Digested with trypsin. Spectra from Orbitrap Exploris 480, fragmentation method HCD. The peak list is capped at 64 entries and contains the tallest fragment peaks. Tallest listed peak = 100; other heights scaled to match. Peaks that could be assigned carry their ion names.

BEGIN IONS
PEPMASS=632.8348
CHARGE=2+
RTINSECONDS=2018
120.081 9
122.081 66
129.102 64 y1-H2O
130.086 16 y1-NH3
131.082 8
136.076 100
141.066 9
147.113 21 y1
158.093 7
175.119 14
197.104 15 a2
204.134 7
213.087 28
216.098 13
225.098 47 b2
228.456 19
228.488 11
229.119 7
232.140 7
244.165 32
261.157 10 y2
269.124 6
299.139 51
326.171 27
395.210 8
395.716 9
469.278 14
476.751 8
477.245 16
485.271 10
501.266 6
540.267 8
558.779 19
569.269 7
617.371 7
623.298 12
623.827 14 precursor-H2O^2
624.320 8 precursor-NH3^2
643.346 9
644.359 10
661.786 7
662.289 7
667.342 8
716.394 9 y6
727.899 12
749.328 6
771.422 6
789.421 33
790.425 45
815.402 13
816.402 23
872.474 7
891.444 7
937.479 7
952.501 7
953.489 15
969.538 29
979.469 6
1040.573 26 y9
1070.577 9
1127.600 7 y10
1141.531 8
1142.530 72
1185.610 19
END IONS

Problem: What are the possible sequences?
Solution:
1. HSPNIVQDLNK 0.99

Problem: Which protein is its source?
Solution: DNA polymerase theta (POLQ, O75417), residues 951 to 961.

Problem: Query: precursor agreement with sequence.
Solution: The calculated value is m/z 632.8359, and the resulting error is -1.7 ppm.